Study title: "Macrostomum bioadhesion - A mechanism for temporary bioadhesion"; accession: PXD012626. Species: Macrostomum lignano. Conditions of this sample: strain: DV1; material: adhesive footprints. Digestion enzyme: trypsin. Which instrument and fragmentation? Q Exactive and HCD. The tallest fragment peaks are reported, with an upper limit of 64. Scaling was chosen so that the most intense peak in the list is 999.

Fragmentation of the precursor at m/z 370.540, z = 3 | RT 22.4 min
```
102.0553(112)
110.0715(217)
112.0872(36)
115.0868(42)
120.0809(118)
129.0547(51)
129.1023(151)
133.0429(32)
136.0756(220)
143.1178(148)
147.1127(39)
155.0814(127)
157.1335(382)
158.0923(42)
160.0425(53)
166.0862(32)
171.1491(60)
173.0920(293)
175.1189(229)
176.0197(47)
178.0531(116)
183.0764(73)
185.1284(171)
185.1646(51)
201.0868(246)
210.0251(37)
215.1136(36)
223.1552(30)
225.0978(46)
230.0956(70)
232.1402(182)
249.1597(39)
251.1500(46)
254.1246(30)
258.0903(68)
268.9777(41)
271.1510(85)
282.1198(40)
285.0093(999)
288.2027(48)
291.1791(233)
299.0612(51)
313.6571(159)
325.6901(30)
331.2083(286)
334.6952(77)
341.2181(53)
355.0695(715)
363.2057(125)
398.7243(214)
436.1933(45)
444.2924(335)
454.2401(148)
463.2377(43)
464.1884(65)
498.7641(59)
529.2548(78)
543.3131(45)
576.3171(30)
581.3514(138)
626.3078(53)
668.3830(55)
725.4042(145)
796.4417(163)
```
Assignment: LAEAGSHLVGR - very strong, 99%
PTMs: none; Monoisotopic mass: 1108.5989 Da; Intensity explained: 51%; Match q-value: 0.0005; Neutral mass: 1108.598 Da; Residues whose order the peaks leave open: none
Peak identities:
102.0553 → immonium E
110.0715 → immonium H
112.0872 → immonium R-NH3
157.1335 → a2
158.0923 → y1-NH3
173.0920 → internal-AE-CO
175.1189 → y1
183.0764 → internal-AE-H2O
185.1284 → b2
201.0868 → internal-AE
215.1136 → y2-NH3
223.1552 → internal-HL-CO
225.0978 → internal-SH
232.1402 → y2
251.1500 → internal-HL
282.1198 → internal-GSH
291.1791 → y5^2
325.6901 → y6-H2O^2
331.2083 → y3
334.6952 → y6^2
363.2057 → y7^2
398.7243 → y8^2
444.2924 → y4
454.2401 → y9-H2O^2
498.7641 → y10^2
581.3514 → y5
668.3830 → y6
725.4042 → y7
796.4417 → y8